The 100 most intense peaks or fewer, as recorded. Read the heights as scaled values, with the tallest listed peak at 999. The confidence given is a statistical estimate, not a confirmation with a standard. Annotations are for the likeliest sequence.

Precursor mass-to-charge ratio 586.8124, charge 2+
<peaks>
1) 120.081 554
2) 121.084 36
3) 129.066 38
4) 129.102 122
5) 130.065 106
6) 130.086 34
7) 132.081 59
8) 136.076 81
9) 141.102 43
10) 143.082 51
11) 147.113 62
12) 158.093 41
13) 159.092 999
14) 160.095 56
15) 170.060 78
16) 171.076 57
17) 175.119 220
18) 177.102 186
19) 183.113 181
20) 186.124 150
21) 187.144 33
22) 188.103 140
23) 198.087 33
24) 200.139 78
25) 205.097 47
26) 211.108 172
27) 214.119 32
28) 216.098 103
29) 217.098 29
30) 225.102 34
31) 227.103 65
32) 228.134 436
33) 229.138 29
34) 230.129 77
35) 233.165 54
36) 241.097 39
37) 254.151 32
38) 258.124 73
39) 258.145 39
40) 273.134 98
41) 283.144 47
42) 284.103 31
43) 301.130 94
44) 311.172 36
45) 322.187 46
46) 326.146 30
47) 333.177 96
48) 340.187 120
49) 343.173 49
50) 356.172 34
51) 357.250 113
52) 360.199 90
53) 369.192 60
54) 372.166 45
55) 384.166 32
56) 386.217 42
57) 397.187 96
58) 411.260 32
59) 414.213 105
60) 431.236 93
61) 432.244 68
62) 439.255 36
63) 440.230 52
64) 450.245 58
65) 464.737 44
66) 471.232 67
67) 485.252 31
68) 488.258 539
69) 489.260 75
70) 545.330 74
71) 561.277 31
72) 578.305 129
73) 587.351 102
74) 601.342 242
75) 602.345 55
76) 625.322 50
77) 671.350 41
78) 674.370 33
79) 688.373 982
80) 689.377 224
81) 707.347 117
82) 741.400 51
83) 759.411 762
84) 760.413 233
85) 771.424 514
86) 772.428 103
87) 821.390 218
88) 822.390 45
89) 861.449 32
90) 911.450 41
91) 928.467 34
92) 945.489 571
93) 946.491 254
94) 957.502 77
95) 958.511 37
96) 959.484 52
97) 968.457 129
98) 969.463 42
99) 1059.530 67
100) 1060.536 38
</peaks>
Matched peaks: y1 +R = 175.119, y3 +GQ = 360.199, y4 +A = 431.236, y5 +G = 488.258, y6 +L = 601.342, y7 +S = 688.373, y8 +A = 759.411, y9 +W = 945.489, y10 +N = 1059.530, b2 +LN = 228.134, b3 +W = 414.213, b4 +A = 485.252, y1-NH3 = 158.093, y3-NH3 = 343.173, y5-NH3 = 471.232, y7-NH3 = 671.350, y8-H2O = 741.400, y9-NH3 = 928.467, y9-NH3^2 = 464.737, b2-NH3 = 211.108, b3-NH3 = 397.187, a2 = 200.139, a3 = 386.217, int. GA = 129.066, int. WA-CO = 230.129, int. WA = 258.124, int. SLG = 258.145, int. NW-CO = 273.134, int. NW = 301.130, int. NWA = 372.166, immonium W = 159.092, immonium W 13C = 160.095, b2 13C = 229.138, y5 13C = 489.260, y6 13C = 602.345, y7 13C = 689.377, y8 13C = 760.413, y9 13C = 946.491, y10 13C = 1060.536
Best candidate: LNWASLGAGQR
Match probability: 0.99
Formula: C51H81N17O15
Calculated monoisotopic mass: 1171.6098 Da
Error: +0.4 ppm
Intensity explained: 59%
Observed mass: 1171.610 Da

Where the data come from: Proteolysis: trypsin. The measurements used Orbitrap Fusion as the mass spectrometer and HCD for fragmentation.